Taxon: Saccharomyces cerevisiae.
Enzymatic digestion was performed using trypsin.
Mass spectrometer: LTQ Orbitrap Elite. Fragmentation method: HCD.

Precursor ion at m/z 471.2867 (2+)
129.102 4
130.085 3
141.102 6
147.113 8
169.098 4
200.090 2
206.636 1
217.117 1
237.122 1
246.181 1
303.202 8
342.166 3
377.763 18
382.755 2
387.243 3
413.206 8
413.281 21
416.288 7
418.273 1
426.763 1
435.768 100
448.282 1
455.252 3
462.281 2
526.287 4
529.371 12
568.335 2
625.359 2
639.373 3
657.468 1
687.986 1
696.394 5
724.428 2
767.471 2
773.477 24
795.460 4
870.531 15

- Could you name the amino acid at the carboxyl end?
  K, that is, lysine.

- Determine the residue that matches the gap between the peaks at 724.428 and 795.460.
  Between the peaks lies a gap of 71.032, matching alanine (A), for which the residue mass is 71.037.

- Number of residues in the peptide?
  Number of residues: 8.

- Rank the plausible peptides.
  #1 APLTK[Succinyl]LAK	0.90

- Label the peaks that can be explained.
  {"y1-H2O": 129.102, "y1-NH3": 130.085, "a2": 141.102, "y1": 147.113, "b2": 169.098, "y6(2+)": 387.243, "y7-H2O(2+)": 426.763, "y7(2+)": 435.768, "precursor-H2O(2+)": 462.281, "b6": 724.428, "a7": 767.471, "y6": 773.477, "b7": 795.460, "y7": 870.531}

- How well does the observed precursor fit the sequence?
  That is an error of -0.5 ppm, since the calculated m/z is 471.2869.